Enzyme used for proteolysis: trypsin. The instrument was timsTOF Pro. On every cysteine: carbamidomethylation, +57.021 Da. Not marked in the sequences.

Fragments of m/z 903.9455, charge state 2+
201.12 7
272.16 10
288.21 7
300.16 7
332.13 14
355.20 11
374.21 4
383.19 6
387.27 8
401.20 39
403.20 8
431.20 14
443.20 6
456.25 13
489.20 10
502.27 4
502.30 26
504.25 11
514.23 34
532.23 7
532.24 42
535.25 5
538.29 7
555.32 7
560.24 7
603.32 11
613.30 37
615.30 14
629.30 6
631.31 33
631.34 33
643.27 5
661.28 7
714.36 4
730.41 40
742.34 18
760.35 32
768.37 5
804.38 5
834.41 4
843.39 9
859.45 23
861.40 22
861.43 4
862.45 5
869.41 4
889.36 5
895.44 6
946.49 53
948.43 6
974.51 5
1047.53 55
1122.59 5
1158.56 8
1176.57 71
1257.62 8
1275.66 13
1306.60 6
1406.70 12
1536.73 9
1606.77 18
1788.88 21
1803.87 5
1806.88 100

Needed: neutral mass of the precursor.
1805.876 Da, where the mass equals 2 times (m/z − 1.00728).

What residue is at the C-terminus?
Arginine, symbol R.

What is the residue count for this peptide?
Length: 16 residues.

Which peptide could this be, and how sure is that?
TVAEMVETSEVEDVIR [confident]

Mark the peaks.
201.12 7 b2+
272.16 10 b3+
288.21 7 y2+
300.16 7 int VAE
332.13 14 int AEM
355.20 11 none
374.21 4 none
383.19 6 b4-H2O+
387.27 8 y3+
401.20 39 b4+
403.20 8 none
431.20 14 int VAEM
443.20 6 none
456.25 13 none
489.20 10 int EMVE
502.27 4 none
502.30 26 y4+
504.25 11 a5+
514.23 34 b5-H2O+
532.23 7 none
532.24 42 b5+
535.25 5 none
538.29 7 none
555.32 7 none
560.24 7 none
603.32 11 a6+
613.30 37 b6-H2O+
615.30 14 none
629.30 6 none
631.31 33 b6+
631.34 33 y5+
643.27 5 none
661.28 7 none
714.36 4 none
730.41 40 y6+
742.34 18 b7-H2O+
760.35 32 b7+
768.37 5 y13++
804.38 5 none
834.41 4 none
843.39 9 b8-H2O+
859.45 23 y7+
861.40 22 b8+
861.43 4 none
862.45 5 none
869.41 4 none
889.36 5 none
895.44 6 parent-NH3++
946.49 53 y8+
948.43 6 b9+
974.51 5 none
1047.53 55 y9+
1122.59 5 none
1158.56 8 y10-H2O+
1176.57 71 y10+
1257.62 8 none
1275.66 13 y11+
1306.60 6 none
1406.70 12 y12+
1536.73 9 none
1606.77 18 y14+
1788.88 21 none
1803.87 5 none
1806.88 100 parent+

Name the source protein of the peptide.
PAS-containing EAL phosphodiesterase (CCNA_01140, A0A0H3C782), residues 477 to 492.

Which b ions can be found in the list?
b2, b3, b4, b5, b6, b7, b8 and b9.

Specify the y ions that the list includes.
y2, y3, y4, y5, y6, y7, y8, y9, y10, y11, y12, y13 and y14.

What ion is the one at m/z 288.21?
For m/z 288.21, the assignment is y2+: the last 2 residues (IR), charge 1+.